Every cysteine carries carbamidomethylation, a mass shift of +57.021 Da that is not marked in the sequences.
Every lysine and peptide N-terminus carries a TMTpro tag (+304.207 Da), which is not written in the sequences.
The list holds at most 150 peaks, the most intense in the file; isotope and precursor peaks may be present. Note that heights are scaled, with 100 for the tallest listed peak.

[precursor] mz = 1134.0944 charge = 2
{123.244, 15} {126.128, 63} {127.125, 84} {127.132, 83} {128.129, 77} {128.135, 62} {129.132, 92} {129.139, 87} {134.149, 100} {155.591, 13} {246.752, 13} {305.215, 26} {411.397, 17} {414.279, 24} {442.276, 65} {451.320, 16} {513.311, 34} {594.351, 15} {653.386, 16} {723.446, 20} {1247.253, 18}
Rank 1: HAPLVEFEEEESDK (0.90)
Calculated mass: 2266.1614 Da; Cleavages seen: 5 of 13; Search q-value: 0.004; Protein match: Methylcrotonoyl-CoA carboxylase subunit alpha, mitochondrial (Mccc1, Q99MR8); Order taken from the database: P3-L4, V5-E11, S12-D13
Marked peaks:
- y1, 451.320
- y3, 653.386
- b1, 442.276
- b2, 513.311
- b4, 723.446
- a1, 414.279
- intact tag, 305.215
- reporter, 126.128
- reporter, 127.125
- reporter, 127.132
- reporter, 128.129
- reporter, 128.135
- reporter, 129.132
- reporter, 129.139
- reporter, 134.149

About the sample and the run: The sample was taken from Mus musculus. Protease used: trypsin. MS instrument: Orbitrap Fusion Lumos.